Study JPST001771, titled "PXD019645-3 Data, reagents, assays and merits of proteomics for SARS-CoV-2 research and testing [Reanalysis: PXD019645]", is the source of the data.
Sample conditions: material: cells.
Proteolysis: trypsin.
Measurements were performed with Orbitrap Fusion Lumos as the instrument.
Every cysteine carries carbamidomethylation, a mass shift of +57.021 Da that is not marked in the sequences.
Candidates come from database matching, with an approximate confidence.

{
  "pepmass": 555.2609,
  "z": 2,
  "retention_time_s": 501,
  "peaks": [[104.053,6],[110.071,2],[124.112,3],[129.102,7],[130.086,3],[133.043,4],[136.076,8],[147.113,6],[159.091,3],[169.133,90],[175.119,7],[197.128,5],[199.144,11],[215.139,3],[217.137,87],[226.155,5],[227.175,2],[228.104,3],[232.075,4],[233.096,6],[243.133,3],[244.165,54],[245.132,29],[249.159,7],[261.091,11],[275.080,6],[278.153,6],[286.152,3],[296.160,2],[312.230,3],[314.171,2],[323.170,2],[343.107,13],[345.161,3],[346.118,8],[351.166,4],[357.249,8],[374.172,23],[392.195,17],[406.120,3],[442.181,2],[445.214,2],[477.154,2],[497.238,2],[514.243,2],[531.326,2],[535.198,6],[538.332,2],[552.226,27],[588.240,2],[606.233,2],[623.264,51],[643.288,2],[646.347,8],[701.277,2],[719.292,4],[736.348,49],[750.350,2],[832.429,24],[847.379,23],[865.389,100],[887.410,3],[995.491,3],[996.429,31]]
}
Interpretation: LMELACNMK (prob. 0.99)
Mods: only the fixed ones
Formula: C45H80N12O14S3
Matched intensity: 64%
Cleavages seen: 8 of 8
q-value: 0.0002
Precursor neutral mass: 1108.507 Da
Assignments: 104.053: imm. M, 129.102: y1-H2O, 130.086: y1-NH3, 133.043: imm. C(cam), 147.113: y1, 215.139: internal-EL-CO, 217.137: a2, 232.075: internal-AC, 233.096: internal-ME-CO, 243.133: internal-EL, 245.132: b2, 261.091: internal-ME, 275.080: internal-CN, 278.153: y2, 296.160: internal-ELA-H2O, 314.171: internal-ELA, 345.161: internal-LAC, 346.118: internal-ACN, 374.172: b3, 392.195: y3, 406.120: internal-CNM, 445.214: internal-MELA, 535.198: y4-NH3, 552.226: y4, 606.233: y5-NH3, 623.264: y5, 736.348: y6, 847.379: y7-H2O, 865.389: y7, 996.429: y8